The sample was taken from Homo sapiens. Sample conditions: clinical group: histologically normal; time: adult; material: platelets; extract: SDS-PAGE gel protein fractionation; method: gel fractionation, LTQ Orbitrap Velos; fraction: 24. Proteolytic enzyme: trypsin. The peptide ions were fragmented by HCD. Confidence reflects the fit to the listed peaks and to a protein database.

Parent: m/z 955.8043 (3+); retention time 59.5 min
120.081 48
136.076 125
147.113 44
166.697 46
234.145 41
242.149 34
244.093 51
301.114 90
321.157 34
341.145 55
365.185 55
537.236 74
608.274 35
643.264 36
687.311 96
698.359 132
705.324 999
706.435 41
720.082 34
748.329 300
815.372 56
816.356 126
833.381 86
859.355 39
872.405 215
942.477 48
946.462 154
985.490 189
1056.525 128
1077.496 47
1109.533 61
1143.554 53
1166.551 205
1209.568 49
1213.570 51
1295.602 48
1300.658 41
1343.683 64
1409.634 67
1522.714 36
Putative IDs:
- [Carbamyl]-NRQEGLMIASSLLNEGYLQPAGDMSK, probability 0.99
PTMs: carbamylation on the N-terminus
Elemental formula: C120H197N35O42S2
Theoretical neutral mass: 2864.3797 Da
Error: +4.0 ppm
Share of listed intensity explained: 78%
Protein match: Pleckstrin (PLEK, P08567)
Species: Homo sapiens
Residues whose order the peaks leave open: N1-M7, S11-L12, G22-D23
Matched peaks:
- Imm-Y, 136.076
- y1, 147.113
- y2, 234.145
- internal LQ, 242.149
- internal NE, 244.093
- internal NEG, 301.114
- internal PAGD, 341.145
- y3, 365.185
- y5, 537.236
- y6, 608.274
- y7-H2O, 687.311
- y7, 705.324
- y8-H2O, 815.372
- y8-NH3, 816.356
- y8, 833.381
- b7, 872.405
- y9, 946.462
- b8, 985.490
- b9, 1056.525
- y10, 1109.533
- b10, 1143.554
- y11, 1166.551
- b11-NH3, 1213.570
- y12, 1295.602
- b12, 1343.683
- y13, 1409.634
- y14, 1522.714